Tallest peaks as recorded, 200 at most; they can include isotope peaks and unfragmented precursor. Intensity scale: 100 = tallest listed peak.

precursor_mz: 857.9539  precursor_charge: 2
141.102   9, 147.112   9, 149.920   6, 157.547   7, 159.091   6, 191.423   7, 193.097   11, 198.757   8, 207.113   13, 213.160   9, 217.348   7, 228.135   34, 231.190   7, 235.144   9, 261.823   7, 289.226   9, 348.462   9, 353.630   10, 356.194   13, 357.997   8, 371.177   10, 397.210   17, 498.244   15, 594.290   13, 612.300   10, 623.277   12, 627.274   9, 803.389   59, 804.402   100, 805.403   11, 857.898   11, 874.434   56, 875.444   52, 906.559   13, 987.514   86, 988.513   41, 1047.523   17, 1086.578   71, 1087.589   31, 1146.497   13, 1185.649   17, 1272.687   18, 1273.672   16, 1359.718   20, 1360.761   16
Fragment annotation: y1 (147.112); VL internal (213.160); b2 (228.135); b3 (356.194); y3 (397.210); b6-NH3 (612.300); y7 (803.389); y8 (874.434); y8 isotope (875.444); y9 (987.514); y9 isotope (988.513); y10 (1086.578); y10 isotope (1087.589); y11 (1185.649); y12 (1272.687); y13 (1359.718)
Sequences that fit:
1) INQSSVVLAGTFTYSK (prob. 99%)
Mods: none | Molecular formula: C77H123N19O25 | Precursor mass error: -0.3 ppm | Matched intensity: 58% | Source protein: Uncharacterized protein (Bd1355, Q6MNA5) | Position in protein: 220-235 | Order taken from the database: I1-N2, G10-T13, Y14-S15

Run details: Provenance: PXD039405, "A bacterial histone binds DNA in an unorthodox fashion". Sample details: organism: Bdellovibrio bacteriovorus; material: cells; extract: whole cell extract; method: Q Exactive, HCD, 120 min gradient. Protein digestion was performed with trypsin. The fragments were produced by HCD.